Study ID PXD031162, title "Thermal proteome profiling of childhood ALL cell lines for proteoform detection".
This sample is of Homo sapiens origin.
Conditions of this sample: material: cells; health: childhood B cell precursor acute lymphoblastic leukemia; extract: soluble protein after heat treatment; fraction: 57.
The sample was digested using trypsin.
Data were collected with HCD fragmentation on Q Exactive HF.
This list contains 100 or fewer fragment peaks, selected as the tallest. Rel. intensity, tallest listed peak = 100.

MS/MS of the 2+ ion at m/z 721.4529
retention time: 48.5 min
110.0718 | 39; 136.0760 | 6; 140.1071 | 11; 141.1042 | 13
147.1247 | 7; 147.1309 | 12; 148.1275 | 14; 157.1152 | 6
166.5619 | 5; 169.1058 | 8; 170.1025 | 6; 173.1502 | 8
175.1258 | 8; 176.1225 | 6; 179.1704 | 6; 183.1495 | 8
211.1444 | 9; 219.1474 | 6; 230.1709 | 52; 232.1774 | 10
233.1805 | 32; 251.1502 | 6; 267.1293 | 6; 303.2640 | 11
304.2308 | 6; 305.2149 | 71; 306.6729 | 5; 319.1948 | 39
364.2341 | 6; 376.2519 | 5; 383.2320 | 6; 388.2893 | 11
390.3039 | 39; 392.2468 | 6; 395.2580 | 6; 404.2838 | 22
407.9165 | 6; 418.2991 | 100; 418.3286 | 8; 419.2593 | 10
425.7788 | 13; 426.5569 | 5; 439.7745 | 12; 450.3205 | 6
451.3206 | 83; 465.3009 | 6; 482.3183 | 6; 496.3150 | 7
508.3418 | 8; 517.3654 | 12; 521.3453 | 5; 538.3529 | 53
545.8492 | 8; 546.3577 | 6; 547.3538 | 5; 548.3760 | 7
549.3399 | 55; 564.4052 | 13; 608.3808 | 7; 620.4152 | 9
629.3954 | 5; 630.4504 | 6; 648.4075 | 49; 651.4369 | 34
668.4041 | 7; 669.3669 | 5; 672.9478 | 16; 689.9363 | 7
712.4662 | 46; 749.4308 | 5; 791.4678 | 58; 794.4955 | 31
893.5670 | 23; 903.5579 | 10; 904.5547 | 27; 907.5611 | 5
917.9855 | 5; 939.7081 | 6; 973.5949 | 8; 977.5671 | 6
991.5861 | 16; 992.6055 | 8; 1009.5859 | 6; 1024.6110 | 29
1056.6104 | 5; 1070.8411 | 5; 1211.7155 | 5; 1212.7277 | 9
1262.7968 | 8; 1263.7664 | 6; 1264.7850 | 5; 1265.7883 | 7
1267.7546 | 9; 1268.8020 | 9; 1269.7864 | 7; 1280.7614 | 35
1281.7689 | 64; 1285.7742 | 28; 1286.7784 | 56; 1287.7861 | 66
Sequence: [TMTpro]-LMVE[Methyl]LSK[TMTpro] (probable)
Mass error: +2.9 ppm
Protein match: T-complex protein 1 subunit epsilon (CCT5, P48643)
Residues: 90-96
Taxon: Homo sapiens
Order taken from the database: none
Marked peaks:
305.2149 tag ion
390.3039 a1
418.2991 b1
451.3206 y1
521.3453 a2
538.3529 y2
549.3399 b2
620.4152 a3
648.4075 b3
651.4369 y3
791.4678 b4
794.4955 y4
893.5670 y5
904.5547 b5
991.5861 b6
1024.6110 y6